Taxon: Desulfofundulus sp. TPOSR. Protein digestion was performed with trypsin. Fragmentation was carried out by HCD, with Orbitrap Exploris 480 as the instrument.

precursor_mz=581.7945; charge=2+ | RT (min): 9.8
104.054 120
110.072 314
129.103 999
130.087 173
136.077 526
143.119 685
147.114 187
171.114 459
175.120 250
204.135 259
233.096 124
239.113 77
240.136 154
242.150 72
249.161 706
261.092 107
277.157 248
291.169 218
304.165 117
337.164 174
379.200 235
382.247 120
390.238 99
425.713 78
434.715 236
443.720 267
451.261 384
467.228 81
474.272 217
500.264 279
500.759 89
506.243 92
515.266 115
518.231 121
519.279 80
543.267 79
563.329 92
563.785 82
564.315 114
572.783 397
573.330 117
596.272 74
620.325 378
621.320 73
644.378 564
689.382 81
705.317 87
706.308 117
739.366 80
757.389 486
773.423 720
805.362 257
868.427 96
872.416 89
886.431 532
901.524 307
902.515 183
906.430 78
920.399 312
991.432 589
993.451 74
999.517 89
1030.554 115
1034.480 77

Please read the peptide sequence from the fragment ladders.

The precursor ion at m/z 581.7945 carries charge 2+, so its neutral mass is 1161.574 Da.

The y ladder begins at 19.018 (water plus a proton) and is read from the C-terminus:
y1 147.114: +128.096 = K
y2 204.135: +57.021 = G
y3 291.169: +87.034 = S
y4 390.238: +99.069 = V
y5 519.279: +129.041 = E
y6 620.325: +101.046 = T
y7 757.389: +137.064 = H
y8 886.431: +129.042 = E
y9 999.517: +113.086 = L/I
Subtract the last y ion from the whole peptide (MH+): 163.06 = Y

From a start of one proton (1.007), the b ions read from the N-terminal end:
b2 277.157: +276.150 = tentatively L/I + Y, order unknown
b4 543.267: +266.110 = tentatively E + H, order unknown
b 872.416: +329.149 = a gap (residues unknown)
Remainder from the last b ion to MH+ minus water: 272.16 = a gap (residues unknown)

Assigned peptide YLEHTEVSGK, theoretical mass 1161.567 Da. The mass differences alone cannot distinguish L from I.

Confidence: confident, 99%
Peak annotations: 110.072 is immonium H, 129.103 is y1-18, 130.087 is y1-17, 136.077 is immonium Y, 147.114 is y1, 204.135 is y2, 239.113 is internal HT, 249.161 is a2, 277.157 is b2, 291.169 is y3, 379.200 is y7^2, 390.238 is y4, 434.715 is y8-18^2, 443.720 is y8^2, 467.228 is internal HTEV, 500.264 is y9^2, 515.266 is a4, 519.279 is y5, 543.267 is b4, 572.783 is p-18^2, 620.325 is y6, 757.389 is y7, 868.427 is y8-18, 872.416 is b7, 886.431 is y8, 999.517 is y9